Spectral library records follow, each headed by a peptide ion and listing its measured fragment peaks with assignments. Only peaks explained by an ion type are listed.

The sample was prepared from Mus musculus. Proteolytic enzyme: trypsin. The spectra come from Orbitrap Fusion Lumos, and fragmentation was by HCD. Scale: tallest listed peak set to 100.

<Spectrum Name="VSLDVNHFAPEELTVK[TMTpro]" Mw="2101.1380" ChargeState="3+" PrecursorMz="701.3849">
<mass_to_charge>102.055 110.071 120.081 159.113 173.129 187.108 199.108 201.124 215.139 227.103 252.109 305.215 356.146 399.177 415.219 451.321 469.231 470.215 550.389 651.438 737.396 764.523 765.389 912.459 955.498 965.480 966.469 983.496 1209.591 1338.633</mass_to_charge>
<abundance>4 13 5 5 14 6 6 6 4 16 3 11 24 3 4 100 4 4 47 40 5 7 9 15 4 4 4 42 8 14</abundance>
<label>"imm. E" "imm. H" "imm. F" "a2" "int(SL-CO)" "b2" "int(PE-CO)" "int(SL)" "int(LT)" "int(PE)" "int(NH)" "intact tag" "int(PEE)" "int(NHF)" "b4" "y1" "int(PEEL)" "int(NHFA)" "y2" "y3" "a7" "y4" "b7" "b8" "a9" "b9-H2O" "b9-NH3" "b9" "b11" "b12"</label>
</Spectrum>
Reliability: secure